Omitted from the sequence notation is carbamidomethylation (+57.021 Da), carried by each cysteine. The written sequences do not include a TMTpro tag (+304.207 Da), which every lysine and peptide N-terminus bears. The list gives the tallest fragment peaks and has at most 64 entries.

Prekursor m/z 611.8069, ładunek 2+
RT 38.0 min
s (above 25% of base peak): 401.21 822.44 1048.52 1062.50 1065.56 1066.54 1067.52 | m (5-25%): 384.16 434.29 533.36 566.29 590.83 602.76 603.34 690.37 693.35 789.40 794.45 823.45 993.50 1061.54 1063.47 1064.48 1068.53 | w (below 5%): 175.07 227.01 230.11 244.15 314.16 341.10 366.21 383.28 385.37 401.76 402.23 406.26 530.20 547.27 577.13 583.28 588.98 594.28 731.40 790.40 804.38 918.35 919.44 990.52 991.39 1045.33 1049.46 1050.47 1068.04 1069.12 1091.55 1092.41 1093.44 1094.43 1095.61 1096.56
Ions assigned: 175.07 [y1], 401.21 [y3], 530.20 [y4], 690.37 [y5], 789.40 [y6], 434.29 [b1], 533.36 [b2], 693.35 [b3], 822.44 [b4], 1048.52 [b6], 384.16 [y3-NH3], 804.38 [b4-H2O], 406.26 [a1], 794.45 [a4], 602.76 [precursor-H2O^2+], 790.40 [y6 13C], 823.45 [b4 13C], 1049.46 [b6 13C]
Suggested sequence: EVCEPER - firm
PTMs: only the fixed ones; Theoretical neutral mass: 1221.5984 Da; Mass error: +0.7 ppm; Explained intensity: 47%; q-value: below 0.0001

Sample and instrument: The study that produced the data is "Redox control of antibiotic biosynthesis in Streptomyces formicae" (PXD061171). Sample source (organism): Streptomyces formicae. Sample details: material: whole-cell biomass; medium: SFM agar; time: 5 days growth. Protease used: trypsin. MS2 spectra: CID, acquired on Orbitrap Eclipse. Low-resolution MS/MS; allow 0.5 m/z on fragment masses.